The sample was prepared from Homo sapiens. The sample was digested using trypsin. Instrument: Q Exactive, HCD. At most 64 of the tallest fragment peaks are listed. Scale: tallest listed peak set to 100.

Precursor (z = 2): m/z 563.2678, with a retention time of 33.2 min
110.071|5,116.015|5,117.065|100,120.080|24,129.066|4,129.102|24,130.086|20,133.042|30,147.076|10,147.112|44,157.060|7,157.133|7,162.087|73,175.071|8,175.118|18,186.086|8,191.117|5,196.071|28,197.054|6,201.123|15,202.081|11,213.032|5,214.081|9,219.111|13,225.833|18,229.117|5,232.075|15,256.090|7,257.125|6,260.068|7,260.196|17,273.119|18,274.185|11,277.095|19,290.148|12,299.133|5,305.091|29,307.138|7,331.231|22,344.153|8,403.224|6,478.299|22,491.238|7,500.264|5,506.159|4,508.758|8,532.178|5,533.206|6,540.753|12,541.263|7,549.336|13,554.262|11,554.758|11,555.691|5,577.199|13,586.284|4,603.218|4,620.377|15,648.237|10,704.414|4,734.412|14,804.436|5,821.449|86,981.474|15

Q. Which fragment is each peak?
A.
| m/z | ion |
|---|---|
| 117.065 | a1 |
| 120.080 | Imm-F |
| 129.102 | y1-H2O |
| 130.086 | y1-NH3 |
| 133.042 | Imm-C(cam) |
| 147.112 | y1 |
| 186.086 | internal-NA |
| 191.117 | internal-AF-CO |
| 202.081 | internal-SN |
| 219.111 | internal-AF |
| 257.125 | internal-NAA |
| 260.196 | y2 |
| 273.119 | internal-SNA |
| 277.095 | a2 |
| 290.148 | internal-AAF |
| 305.091 | b2 |
| 331.231 | y3 |
| 344.153 | internal-SNAA |
| 478.299 | y4 |
| 491.238 | y9^2 |
| 506.159 | b4 |
| 549.336 | y5 |
| 554.262 | p-H2O^2 |
| 554.758 | p-NH3^2 |
| 577.199 | b5 |
| 620.377 | y6 |
| 648.237 | b6 |
| 734.412 | y7 |
| 821.449 | y8 |
| 981.474 | y9 |

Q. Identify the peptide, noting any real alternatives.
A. [Carbamidomethyl]-SC[Carbamidomethyl]SNAAFALK
Estimated probability: 90%

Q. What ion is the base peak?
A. Assignment for m/z 117.065: a1, i.e. the first residue (S), charge 1+, minus CO.